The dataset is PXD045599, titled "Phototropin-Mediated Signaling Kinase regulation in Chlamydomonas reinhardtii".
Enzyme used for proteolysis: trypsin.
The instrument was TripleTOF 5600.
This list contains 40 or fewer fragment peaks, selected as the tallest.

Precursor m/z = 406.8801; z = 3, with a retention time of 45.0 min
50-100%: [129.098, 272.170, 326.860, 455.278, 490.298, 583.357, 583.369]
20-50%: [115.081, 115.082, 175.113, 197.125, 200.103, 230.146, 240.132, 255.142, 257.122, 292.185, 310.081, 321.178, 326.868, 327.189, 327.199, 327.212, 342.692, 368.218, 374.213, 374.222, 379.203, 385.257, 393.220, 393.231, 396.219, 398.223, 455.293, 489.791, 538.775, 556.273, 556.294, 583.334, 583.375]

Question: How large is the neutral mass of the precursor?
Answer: 1217.618 Da, where the mass equals 3 times (m/z − 1.00728).

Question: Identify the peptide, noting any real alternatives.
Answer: AAS[Phospho]PTKPTLPR (firm)

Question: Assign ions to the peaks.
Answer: 255.142 is y_2-NH3, 272.170 is y_2, 292.185 is y_5 2+, 310.081 is b_3, 374.222 is precursor-H3PO4 3+, 385.257 is y_3, 455.278 is y_8 2+, 489.791 is y_9-H3PO4 2+, 538.775 is y_9 2+, 583.357 is y_5

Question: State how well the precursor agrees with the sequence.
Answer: A theoretical m/z of 406.8796 puts the error at +1.3 ppm.

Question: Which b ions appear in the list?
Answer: b3.